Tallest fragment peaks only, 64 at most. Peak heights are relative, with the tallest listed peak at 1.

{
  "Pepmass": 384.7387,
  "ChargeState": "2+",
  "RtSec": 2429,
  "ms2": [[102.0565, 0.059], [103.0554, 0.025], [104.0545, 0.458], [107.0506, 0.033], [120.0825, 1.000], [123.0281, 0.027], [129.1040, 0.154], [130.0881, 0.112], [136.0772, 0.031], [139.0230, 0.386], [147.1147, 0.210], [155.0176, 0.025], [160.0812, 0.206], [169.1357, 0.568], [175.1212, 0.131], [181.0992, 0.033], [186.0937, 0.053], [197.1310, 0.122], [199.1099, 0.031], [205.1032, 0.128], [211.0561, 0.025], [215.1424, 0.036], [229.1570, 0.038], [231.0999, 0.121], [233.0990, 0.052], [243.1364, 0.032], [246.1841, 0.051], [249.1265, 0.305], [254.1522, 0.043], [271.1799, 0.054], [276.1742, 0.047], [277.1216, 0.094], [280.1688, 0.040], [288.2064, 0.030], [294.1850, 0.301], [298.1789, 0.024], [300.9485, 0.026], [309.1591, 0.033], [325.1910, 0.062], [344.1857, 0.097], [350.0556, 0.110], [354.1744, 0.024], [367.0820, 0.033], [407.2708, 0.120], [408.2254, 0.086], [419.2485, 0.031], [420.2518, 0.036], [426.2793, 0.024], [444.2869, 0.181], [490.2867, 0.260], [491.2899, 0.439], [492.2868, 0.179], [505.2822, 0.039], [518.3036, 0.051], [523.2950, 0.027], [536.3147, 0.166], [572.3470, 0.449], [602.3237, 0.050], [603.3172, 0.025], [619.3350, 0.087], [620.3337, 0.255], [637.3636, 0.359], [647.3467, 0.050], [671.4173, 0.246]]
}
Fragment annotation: y1-H2O 129.1040; y1-NH3 130.0881; y1 147.1147; a2 169.1357; b2 197.1310; y2-NH3 229.1570; y2 246.1841; b3 254.1522; PTV-H2O internal 280.1688; PTV internal 298.1789; b4 325.1910; y4-H2O 426.2793; y4 444.2869; b6-H2O 505.2822; b6 523.2950; y6 572.3470; y7 671.4173
Proposed sequence: PVGAPTVK - confident
PTMs: none
Explained intensity: 28%
Backbone bonds with an ion: 6 of 7
Precursor neutral mass: 767.463 Da

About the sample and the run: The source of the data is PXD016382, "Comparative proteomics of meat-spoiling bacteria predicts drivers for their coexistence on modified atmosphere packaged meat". The peptides come from proteins digested with trypsin. Instrument: Q Exactive HF-X (fragmentation by HCD).